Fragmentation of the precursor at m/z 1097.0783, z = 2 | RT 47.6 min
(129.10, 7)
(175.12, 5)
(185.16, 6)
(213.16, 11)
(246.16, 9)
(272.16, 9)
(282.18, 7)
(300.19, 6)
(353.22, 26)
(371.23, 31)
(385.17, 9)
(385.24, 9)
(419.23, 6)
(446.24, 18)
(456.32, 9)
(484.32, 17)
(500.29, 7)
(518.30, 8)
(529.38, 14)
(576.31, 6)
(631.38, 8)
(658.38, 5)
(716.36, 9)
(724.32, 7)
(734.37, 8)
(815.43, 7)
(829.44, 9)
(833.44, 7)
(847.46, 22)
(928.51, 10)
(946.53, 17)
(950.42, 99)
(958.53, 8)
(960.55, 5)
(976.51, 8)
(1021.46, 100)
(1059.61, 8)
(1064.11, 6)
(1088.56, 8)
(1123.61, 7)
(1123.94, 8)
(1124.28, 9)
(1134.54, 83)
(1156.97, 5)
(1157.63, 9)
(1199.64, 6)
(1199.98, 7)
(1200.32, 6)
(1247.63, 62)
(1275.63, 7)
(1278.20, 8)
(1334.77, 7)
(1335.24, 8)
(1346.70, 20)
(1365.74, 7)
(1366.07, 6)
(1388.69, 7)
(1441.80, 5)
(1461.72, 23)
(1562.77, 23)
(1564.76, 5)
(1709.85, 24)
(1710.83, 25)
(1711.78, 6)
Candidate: VLSAIFTDVIIAPEYDAEAR 99%
Molecular formula: C100H157N23O32 | Mass error: +2.5 ppm | Bond coverage: 15 of 19 | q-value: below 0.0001 | Source protein: Bifunctional purine biosynthesis protein PurH (purH, B2URE6) | Organism: Akkermansia muciniphila | Neutral mass: 2192.142 Da | Residues the ladder does not order: V1-L2, P13-E14, Y15-D16, A17-E18
Peak annotations:
ion	m/z
y1+	175.12
a2+	185.16
b2+	213.16
y2+	246.16
int. LSA	272.16
b3-H2O+	282.18
b3+	300.19
b4-H2O+	353.22
b4+	371.23
int. LSAI	385.24
int. SAIF	419.23
y4+	446.24
a5+	456.32
b5+	484.32
b6+	631.38
y6+	724.32
b8-H2O+	829.44
b8+	847.46
b9-H2O+	928.51
b9+	946.53
y8+	950.42
y9+	1021.46
b10+	1059.61
prec-NH3++	1088.56
y10+	1134.54
y11+	1247.63
y12+	1346.70
y13+	1461.72
y14+	1562.77
y15+	1709.85

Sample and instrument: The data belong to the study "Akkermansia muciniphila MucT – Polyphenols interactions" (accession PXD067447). The sample material stems from Akkermansia muciniphila ATCC BAA-835. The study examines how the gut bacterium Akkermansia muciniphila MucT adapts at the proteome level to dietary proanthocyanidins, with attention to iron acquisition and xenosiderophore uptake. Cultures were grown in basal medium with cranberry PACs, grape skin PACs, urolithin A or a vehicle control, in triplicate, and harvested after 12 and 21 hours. Experimental condition: strain: MucT (ATCC BAA-835); material: cells; medium: basal medium; treatment: vehicle control; time: 12 h. Digestion was done with trypsin. How were the spectra acquired? On Orbitrap Exploris 480, using HCD.